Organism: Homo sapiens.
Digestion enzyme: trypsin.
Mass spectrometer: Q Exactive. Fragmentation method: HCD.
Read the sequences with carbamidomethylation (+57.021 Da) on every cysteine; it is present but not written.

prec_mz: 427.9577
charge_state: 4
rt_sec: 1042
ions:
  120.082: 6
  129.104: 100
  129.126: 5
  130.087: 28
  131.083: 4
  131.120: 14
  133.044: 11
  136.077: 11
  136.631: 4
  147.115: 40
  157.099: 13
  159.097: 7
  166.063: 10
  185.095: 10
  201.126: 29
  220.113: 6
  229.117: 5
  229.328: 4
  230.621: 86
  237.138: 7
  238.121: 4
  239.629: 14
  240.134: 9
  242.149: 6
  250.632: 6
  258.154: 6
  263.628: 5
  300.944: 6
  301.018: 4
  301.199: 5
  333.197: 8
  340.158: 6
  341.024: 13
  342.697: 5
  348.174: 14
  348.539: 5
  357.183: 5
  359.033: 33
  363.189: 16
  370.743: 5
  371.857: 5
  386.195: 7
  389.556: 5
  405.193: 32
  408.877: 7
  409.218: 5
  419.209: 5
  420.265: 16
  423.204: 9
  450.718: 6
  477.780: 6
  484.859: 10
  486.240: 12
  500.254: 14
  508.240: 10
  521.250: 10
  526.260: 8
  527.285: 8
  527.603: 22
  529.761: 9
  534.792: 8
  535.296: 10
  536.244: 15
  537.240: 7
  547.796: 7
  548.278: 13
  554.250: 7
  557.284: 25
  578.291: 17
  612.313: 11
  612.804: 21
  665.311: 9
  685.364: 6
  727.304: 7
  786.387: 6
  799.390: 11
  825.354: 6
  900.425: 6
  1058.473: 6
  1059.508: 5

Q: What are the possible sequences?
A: EVHGMPSANTHNTWK (prob. 0.99)

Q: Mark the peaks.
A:
129.10: y1-H2O+
130.09: y1-NH3+
147.12: y1+
201.13: a2+
229.12: b2+
333.20: y2+
405.19: b4-H2O+
423.20: b4+
450.72: y7++
486.24: y8++
521.25: y9-NH3++
529.76: y9++
548.28: y4+
578.29: y10++
786.39: y6+
900.43: y7+

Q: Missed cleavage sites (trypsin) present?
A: None present.

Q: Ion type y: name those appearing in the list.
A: y1, y2, y4, y6, y7, y8, y9 and y10.

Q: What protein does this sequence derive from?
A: Stromal cell-derived factor 2-like protein 1 (SDF2L1, Q9HCN8), residues 187 to 201.

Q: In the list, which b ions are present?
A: b2 and b4.